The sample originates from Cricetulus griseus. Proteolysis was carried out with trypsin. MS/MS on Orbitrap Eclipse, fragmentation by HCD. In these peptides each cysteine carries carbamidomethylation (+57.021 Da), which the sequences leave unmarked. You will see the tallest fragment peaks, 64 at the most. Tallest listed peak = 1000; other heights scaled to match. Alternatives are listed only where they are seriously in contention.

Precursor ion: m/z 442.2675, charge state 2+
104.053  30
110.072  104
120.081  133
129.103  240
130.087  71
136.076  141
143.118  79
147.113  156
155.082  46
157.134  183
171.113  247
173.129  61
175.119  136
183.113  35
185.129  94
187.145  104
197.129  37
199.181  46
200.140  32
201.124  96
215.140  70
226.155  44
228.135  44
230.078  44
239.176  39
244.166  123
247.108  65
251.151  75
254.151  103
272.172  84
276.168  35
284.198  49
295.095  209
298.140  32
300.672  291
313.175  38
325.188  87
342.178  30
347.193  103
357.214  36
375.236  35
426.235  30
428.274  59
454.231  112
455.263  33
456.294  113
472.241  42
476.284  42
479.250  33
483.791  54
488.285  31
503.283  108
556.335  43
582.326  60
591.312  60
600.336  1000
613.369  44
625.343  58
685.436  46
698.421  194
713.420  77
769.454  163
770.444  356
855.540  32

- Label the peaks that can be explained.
  147.113: y1+ +K, 347.193: y3+ +AE, 503.283: y5+ +GV, 600.336: y6+ +P, 300.672: y6++, 713.420: y7+ +L, 357.214: y7++, 770.444: y8+ +G, 171.113: b2+ +IG, 284.198: b3+ +L, 129.103: y1-H2O+, 130.087: y1-NH3+, 582.326: y6-H2O+, 143.118: a2+, 155.082: internal-PG, 228.135: internal-GVA, 254.151: internal-PGV, 325.188: internal-GLPG, 454.231: internal-PGVAE

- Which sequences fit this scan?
    IGLPGVAEK	confident, 99%

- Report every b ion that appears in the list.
  b2 and b3.

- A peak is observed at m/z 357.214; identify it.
  The ion observed at m/z 357.214 is y7++. It represents the last 7 residues (LPGVAEK), charge 2+.